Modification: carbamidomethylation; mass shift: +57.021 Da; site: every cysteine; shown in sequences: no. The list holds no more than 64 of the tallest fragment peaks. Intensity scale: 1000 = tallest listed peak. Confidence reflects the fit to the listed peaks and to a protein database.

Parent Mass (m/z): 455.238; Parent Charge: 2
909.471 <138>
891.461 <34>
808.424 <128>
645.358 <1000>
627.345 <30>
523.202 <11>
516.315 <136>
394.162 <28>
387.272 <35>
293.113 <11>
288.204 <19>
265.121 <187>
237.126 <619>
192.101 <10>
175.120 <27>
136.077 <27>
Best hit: TYEEVLR
Probability correct: 99%
Mods: none
Monoisotopic mass: 908.4603 Da
Intensity explained: 98%
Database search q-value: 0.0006
Observed mass: 908.461 Da
Annotated peaks: [(136.077, "imm Y"), (175.120, "y1+"), (237.126, "a2+"), (265.121, "b2+"), (288.204, "y2+"), (293.113, "internal YE"), (387.272, "y3+"), (394.162, "b3+"), (516.315, "y4+"), (523.202, "b4+"), (627.345, "y5-H2O+"), (645.358, "y5+"), (808.424, "y6+"), (909.471, "precursor+")]

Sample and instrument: Organism(s): Opisthorchis viverrini. The study characterises the proteome of the larger extracellular vesicles (microvesicles pelleting at 15,000 g) released by the liver fluke Opisthorchis viverrini. Vesicles were split into surface-exposed peptides, luminal cargo and membrane-associated proteins, and each fraction was analysed by LC-MS/MS. The sample: material: extracellular vesicles pelleting at 15,000 g (microvesicles); extract: EV cargo (luminal) proteins. Digest: trypsin. The instrument in this experiment was TripleTOF 6600.